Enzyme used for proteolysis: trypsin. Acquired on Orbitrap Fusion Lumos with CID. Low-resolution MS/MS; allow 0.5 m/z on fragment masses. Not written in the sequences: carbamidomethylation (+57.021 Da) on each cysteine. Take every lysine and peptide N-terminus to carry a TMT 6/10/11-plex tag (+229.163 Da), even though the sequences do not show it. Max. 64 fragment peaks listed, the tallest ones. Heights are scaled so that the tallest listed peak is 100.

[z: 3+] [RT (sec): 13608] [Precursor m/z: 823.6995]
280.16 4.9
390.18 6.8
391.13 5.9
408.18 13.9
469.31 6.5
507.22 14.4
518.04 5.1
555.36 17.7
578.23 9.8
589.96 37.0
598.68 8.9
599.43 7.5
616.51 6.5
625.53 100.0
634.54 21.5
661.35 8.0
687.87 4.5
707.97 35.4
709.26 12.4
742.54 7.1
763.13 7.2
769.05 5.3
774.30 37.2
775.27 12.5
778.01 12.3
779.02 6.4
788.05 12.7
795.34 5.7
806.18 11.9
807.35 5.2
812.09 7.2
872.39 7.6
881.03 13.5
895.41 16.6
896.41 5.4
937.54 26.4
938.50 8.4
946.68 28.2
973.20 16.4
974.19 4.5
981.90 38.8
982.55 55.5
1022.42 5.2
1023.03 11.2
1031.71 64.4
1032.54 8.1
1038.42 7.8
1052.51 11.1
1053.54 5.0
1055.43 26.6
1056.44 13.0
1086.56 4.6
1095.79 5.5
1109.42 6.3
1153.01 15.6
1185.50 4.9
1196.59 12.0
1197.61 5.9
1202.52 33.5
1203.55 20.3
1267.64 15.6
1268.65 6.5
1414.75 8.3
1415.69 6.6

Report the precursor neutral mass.
Result 2468.077 Da; calc: (m/z − 1.00728) × 3.

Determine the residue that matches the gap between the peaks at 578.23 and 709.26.
Measured gap 131.03 versus residue mass 131.04: a match to methionine (M).

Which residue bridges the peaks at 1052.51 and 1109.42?
A gap of 56.91 fits glycine (G), residue mass 57.02.

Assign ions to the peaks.
- y2, 280.16
- y3-H2O, 390.18
- y3, 408.18
- y4, 507.22
- b8++, 555.36
- y5, 578.23
- b10-H2O++, 625.53
- b10++, 634.54
- b4, 661.35
- b11++, 707.97
- y6, 709.26
- b5, 774.30
- b5 isotope, 775.27
- b12++, 788.05
- b14++, 881.03
- y8, 895.41
- y8 isotope, 896.41
- b6 or b15-H2O++, 937.54
- b15++, 946.68
- b16-H2O++, 973.20
- b16++, 981.90
- b17-H2O++, 1022.42
- b17++, 1031.71
- y9-NH3, 1038.42
- b7, 1052.51
- b7 isotope, 1053.54
- y9, 1055.43
- y9 isotope, 1056.44
- b18-H2O++, 1086.56
- b18++, 1095.79
- b8, 1109.42
- y10-NH3, 1185.50
- b9, 1196.59
- b9 isotope, 1197.61
- y10, 1202.52
- y10 isotope, 1203.55
- b10, 1267.64
- b10 isotope, 1268.65
- b11, 1414.75
- b11 isotope, 1415.69

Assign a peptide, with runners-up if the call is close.
1) ETSNIYDGSAFCADMAVQNF (secure, 99%)

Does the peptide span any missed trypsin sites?
No missed cleavages.